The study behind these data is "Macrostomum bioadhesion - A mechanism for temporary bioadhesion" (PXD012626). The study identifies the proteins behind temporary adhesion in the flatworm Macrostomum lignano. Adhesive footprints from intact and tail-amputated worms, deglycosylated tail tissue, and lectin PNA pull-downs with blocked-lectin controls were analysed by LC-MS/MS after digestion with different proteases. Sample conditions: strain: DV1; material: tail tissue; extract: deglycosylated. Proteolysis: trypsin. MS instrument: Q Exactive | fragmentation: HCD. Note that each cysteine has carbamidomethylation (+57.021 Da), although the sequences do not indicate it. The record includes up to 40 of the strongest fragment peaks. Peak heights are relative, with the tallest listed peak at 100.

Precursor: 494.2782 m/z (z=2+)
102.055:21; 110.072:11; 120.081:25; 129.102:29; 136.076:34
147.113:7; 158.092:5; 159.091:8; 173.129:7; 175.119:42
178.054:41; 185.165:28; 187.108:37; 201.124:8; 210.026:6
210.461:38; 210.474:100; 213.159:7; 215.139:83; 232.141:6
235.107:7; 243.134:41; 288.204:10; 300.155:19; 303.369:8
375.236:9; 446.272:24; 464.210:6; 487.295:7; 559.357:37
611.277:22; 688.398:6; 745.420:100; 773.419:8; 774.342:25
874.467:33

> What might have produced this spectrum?
LEGELASLR
ID confidence: 0.99

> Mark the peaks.
102.055 E immonium
158.092 y1-NH3
173.129 SL-CO internal
175.119 y1
201.124 SL internal
215.139 a2
243.134 b2
288.204 y2
300.155 b3
375.236 y3
446.272 y4
559.357 y5
688.398 y6
745.420 y7
874.467 y8

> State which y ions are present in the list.
y1, y2, y3, y4, y5, y6, y7 and y8.